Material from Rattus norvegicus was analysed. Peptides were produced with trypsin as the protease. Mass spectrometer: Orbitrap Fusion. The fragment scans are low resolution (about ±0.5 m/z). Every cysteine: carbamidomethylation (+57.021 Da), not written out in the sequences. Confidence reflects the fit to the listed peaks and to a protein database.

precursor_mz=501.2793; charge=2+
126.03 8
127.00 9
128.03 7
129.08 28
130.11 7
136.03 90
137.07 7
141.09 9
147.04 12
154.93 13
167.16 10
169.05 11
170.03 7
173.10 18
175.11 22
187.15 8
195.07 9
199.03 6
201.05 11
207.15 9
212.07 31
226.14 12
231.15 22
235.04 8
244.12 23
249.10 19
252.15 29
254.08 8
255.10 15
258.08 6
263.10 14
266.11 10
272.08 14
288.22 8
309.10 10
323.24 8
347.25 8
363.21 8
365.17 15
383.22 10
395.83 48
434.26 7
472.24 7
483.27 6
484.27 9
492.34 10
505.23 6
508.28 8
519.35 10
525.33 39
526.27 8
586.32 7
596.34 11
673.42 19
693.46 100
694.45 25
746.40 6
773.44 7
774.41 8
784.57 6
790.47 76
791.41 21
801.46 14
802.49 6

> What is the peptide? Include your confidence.
1. GGPPPAPGVPR, confident, 99%

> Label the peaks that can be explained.
mz,ion
175.11,y1+
212.07,b3+
255.10,y2-NH3+
272.08,y2+
309.10,b4+
347.25,y7++
395.83,y8++
492.34,prec-H2O++
508.28,y5-NH3+
525.33,y5+
526.27,y5+ 13C
596.34,y6+
693.46,y7+
694.45,y7+ 13C
773.44,y8-NH3+
790.47,y8+
791.41,y8+ 13C